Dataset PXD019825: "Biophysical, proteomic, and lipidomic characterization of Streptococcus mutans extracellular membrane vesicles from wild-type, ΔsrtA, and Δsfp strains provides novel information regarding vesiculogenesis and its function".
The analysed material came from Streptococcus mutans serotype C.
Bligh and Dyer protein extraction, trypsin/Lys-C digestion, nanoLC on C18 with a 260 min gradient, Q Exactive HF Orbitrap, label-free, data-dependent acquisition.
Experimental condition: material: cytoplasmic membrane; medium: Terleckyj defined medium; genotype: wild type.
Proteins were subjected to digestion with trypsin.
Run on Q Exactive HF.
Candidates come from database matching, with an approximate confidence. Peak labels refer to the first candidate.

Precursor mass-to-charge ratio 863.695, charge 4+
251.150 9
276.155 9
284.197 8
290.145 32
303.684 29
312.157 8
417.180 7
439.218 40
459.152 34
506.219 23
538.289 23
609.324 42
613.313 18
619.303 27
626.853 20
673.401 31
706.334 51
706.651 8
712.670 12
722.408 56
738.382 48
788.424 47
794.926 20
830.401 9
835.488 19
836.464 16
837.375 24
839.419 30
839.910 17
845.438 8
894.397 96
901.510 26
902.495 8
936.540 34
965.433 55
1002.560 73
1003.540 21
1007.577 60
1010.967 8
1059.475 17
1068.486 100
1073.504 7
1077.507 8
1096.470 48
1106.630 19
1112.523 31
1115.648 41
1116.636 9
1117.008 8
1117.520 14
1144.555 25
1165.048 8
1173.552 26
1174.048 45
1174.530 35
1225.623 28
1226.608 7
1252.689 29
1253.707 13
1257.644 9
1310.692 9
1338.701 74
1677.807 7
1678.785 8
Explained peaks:
- y2 +EK, 276.155
- y3 +Y, 439.218
- y4 +V, 538.289
- y5 +A, 609.324
- y6 +L, 722.408
- y7 +L, 835.488
- y8 +T, 936.540
- y9 +A, 1007.577
- y10 +V, 1106.630
- b14, 1677.807
- b14++, 839.419
- b17++ +PMD, 1010.967
- b18++ +D, 1068.486
- b18+++, 712.670
- b19++ +P, 1117.008
- b20++ +L, 1173.552
- b3-H2O, 312.157
- b14-H2O++, 830.401
- b18-H2O++, 1059.475
- b20-NH3++, 1165.048
- internal-LVA, 284.197
- internal-PMDD, 459.152
- b20++ 13C, 1174.048
Best candidate: EVTLSEHEQKPHYVPMDDPLVATLLAVYEK
How sure: 0.90
Modified residues: none
Theoretical neutral mass: 3450.7381 Da
Intensity explained: 36%
Protein: Dipeptidase PepV (pepV, A0AAX1K3M4)
Position in protein: 374-403
Neutral mass: 3450.751 Da
Residues the ladder does not order: E1-V14, P15-D17, E29-K30
Apparently also in the isolation window: IKTENPGFDAALNTVQSSQADAVMAGMSITDDR (4+), giving y2 290.145, y4 506.219, y5 619.303, y6 706.334, y7 837.375, y8 894.397, y9 965.433, y10 1096.470, b11 1144.555, b12 1257.644